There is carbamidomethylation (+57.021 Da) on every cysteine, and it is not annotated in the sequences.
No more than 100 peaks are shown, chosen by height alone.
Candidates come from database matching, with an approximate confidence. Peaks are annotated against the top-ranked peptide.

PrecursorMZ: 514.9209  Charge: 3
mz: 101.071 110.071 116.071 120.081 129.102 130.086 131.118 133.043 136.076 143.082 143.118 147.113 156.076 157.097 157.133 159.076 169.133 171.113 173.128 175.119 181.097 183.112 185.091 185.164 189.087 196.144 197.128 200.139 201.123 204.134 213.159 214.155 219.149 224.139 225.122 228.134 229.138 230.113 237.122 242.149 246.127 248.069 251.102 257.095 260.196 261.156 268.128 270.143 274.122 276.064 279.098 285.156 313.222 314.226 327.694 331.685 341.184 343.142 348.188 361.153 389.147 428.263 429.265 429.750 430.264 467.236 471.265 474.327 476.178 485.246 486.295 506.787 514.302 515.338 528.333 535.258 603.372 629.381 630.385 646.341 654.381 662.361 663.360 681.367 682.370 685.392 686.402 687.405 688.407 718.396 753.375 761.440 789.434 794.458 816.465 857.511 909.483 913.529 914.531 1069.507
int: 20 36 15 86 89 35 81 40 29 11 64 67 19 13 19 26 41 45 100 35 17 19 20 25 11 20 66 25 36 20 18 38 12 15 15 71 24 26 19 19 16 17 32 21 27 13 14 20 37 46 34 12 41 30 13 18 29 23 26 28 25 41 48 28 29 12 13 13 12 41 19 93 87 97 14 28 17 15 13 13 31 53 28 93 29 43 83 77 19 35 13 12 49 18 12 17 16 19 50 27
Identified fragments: 110.071 = Imm-H, 129.102 = y(1)-H2O, 130.086 = y(1)-NH3, 133.043 = Imm-C(cam), 147.113 = y(1), 246.127 = a(2), 261.156 = y(2), 274.122 = b(2), 341.184 = y(6)^2, 343.142 = b(3)-H2O, 348.188 = y(3), 361.153 = b(3), 467.236 = y(4)-H2O, 485.246 = y(4), 535.258 = y(9)^2, 681.367 = y(6), 682.370 = y(6) iso1, 794.458 = y(7), 909.483 = y(8), 1069.507 = y(9)
Possible sequences:
1. LCSICDLPVHSNK | 0.99
Elemental formula: C64H107N19O21S2 | Monoisotopic mass: 1541.7330 Da | Explained intensity: 21% | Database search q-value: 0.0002 | From protein: Matrin-3 (MATR3, P43243) | Protein positions: 292-304 | Stretches of unproven order: L1-C2, P8-V9

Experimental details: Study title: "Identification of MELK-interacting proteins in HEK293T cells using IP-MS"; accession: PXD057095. Species sampled: Homo sapiens. Recorded for this sample: strain: HEK293T; material: cell lysate; extract: anti-FLAG immunoprecipitate, 3×FLAG peptide eluate; time: 48 h after transfection. Protein cleavage by trypsin. Tandem mass spectra were obtained on Q Exactive HF by means of HCD fragmentation.